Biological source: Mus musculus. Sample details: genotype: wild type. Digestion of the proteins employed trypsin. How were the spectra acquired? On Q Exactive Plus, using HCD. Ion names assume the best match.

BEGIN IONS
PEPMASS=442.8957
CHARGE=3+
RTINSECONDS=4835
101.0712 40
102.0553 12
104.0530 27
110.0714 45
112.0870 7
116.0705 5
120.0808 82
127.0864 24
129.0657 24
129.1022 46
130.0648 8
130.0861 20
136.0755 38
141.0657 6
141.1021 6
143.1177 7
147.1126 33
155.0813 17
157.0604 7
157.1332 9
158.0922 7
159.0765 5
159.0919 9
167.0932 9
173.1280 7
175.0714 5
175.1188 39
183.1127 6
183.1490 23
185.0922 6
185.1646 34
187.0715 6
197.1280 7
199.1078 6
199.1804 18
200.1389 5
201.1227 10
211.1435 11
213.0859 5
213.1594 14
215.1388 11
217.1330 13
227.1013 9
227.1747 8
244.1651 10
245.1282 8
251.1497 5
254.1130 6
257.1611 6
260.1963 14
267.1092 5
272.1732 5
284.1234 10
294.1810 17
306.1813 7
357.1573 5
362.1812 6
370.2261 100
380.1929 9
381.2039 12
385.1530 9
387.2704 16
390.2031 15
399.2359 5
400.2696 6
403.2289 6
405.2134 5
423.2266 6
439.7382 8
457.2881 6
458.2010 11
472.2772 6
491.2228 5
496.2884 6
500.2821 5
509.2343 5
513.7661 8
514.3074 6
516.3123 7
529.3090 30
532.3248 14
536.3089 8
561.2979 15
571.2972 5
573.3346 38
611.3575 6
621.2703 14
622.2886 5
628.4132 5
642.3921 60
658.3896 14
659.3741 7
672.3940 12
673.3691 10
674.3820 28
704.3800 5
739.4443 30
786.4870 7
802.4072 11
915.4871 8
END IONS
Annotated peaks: 147.1126 -> y1; 294.1810 -> y2; 423.2266 -> y3; 536.3089 -> y4; 673.3691 -> y5; 802.4072 -> y6; 915.4871 -> y7; 571.2972 -> y9^2; 381.2039 -> y9^3; 129.0657 -> b2; 129.1022 -> y1-H2O; 130.0861 -> y1-NH3; 405.2134 -> y3-H2O; 513.7661 -> y8-H2O^2; 101.0712 -> a2; 158.0922 -> a3; 284.1234 -> int(GPE); 362.1812 -> int(IEH-H2O); 380.1929 -> int(IEH); 390.2031 -> int(LEF); 509.2343 -> int(EIEH); 102.0553 -> E immonium; 110.0714 -> H immonium; 120.0808 -> F immonium
Top candidate: GAGPEIEHLEFK
How sure: high, 99%
PTMs: none | Chemical formula: C60H91N15O19 | Calculated mass: 1325.6616 Da | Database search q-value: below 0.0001 | Source protein: Ras-specific guanine nucleotide-releasing factor 1 (Rasgrf1, P27671) | Protein's organism: Mus musculus | Precursor neutral mass: 1325.665 Da | Residues whose order the peaks leave open: G1-A2, P4-E5